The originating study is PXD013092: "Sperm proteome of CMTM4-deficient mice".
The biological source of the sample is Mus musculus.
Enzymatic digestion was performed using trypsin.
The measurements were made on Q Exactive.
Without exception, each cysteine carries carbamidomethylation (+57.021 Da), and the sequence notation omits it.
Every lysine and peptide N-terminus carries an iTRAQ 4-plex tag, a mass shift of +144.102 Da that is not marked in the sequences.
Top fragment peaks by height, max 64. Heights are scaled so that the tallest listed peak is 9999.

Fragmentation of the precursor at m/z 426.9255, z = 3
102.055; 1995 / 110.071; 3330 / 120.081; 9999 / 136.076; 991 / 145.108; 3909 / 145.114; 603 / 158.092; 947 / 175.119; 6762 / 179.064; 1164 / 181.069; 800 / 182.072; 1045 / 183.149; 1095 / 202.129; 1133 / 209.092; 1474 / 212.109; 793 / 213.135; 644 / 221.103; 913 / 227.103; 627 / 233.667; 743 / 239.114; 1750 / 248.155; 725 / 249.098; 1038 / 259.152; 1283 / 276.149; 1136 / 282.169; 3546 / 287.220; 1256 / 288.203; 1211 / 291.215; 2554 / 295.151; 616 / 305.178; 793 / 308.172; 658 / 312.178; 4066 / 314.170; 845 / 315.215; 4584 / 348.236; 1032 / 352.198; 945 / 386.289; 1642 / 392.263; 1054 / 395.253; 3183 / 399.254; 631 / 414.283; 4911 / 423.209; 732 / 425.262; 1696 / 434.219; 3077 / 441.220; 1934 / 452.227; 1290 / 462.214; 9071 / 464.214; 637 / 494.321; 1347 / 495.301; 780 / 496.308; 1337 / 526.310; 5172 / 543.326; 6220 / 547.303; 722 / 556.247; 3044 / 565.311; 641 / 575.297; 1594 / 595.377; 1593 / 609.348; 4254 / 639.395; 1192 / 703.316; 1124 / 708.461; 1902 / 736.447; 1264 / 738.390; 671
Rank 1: GLVEPITHIR (firm)
Formula: C55[13C]3H99N16[15N]O15 | Monoisotopic mass: 1277.7578 Da | Precursor error: -2.4 ppm | Bond coverage: 9 of 9 | Protein: MYCBP-associated protein (Mycbpap, Q5SUV2)
What each peak is: y1 175.119; b4 543.326; y4 526.310; b3 414.283; b2 315.215; tag ion 145.108; imm(H) 110.071; imm(E) 102.055; y3 425.262; a3 386.289; y6 736.447; a2 287.220; y2 288.203; y5 639.395; b1 202.129; y1-NH3 158.092; internal ITH 352.198; y3++ 213.135